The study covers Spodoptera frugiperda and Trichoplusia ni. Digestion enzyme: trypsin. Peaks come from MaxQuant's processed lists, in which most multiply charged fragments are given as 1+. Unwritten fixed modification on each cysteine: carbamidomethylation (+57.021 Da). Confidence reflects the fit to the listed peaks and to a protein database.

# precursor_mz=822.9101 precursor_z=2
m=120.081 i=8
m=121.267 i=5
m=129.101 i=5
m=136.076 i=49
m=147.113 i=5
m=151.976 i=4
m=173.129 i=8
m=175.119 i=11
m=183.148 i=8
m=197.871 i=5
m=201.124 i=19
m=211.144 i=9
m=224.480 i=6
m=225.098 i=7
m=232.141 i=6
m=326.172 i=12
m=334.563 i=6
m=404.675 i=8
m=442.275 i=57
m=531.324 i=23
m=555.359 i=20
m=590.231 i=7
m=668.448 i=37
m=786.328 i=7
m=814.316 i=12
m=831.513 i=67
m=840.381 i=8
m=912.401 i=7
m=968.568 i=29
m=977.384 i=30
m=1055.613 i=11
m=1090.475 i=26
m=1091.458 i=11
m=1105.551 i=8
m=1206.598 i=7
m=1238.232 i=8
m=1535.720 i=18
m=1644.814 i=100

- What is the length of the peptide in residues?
  Length: 13 residues.

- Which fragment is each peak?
  175.119 y1 | 232.141 y2 | 442.275 y4 | 555.359 y5 | 668.448 y6 | 831.513 y7 | 968.568 y8 | 1055.613 y9 | 590.231 b4 | 814.316 b6 | 977.384 b7 | 1090.475 b8 | 786.328 a6 | 1644.814 precursor | 183.148 internal LP-CO | 211.144 internal LP | 225.098 internal SH | 136.076 Y immonium

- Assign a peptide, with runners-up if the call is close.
  * (pyro)-QWYESHYLLPLGR, probability 0.99

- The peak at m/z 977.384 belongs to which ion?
  m/z 977.384 is b7: the first 7 residues (QWYESHY), charge 1+.